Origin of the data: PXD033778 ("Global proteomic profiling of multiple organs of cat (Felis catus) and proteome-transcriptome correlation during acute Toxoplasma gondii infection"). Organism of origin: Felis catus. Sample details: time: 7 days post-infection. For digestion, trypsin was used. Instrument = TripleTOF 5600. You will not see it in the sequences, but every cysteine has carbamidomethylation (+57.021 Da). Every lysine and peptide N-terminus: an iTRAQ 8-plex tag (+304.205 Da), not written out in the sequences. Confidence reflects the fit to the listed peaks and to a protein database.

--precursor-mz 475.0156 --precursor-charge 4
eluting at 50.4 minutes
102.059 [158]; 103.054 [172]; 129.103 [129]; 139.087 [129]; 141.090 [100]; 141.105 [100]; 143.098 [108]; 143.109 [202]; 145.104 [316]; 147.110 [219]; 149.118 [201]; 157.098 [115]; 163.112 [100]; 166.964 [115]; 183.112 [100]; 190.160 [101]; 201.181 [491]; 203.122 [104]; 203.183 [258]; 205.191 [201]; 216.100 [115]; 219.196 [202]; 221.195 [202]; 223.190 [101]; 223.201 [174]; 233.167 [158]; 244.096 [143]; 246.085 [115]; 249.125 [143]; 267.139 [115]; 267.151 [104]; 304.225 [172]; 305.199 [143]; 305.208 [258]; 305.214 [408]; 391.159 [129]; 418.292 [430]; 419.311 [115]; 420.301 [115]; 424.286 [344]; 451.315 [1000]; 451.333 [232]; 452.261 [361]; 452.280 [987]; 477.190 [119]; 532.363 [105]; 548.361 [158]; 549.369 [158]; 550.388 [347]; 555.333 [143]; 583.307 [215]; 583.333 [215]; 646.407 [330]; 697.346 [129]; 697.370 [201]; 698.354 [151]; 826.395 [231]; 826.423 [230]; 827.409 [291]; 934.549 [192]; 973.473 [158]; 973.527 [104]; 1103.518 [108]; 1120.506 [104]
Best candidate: FMNEFFLNVK (firm)
Chemical formula: C76[13C]14H137N19[15N]2O21S; Calculated mass: 1896.0429 Da; Precursor error: -5.1 ppm; Intensity explained: 32%; Protein: Cysteine--tRNA ligase, cytoplasmic (CARS1, A0ABI7W6C8); Organism: Felis catus
Peaks accounted for:
305.214	whole tag
391.159	int(NEF)
424.286	a1+
451.315	y1+
452.280	b1+
550.388	y2+
555.333	a2+
583.333	b2+
697.370	b3+
826.395	b4+
973.473	b5+
1103.518	b6-NH3+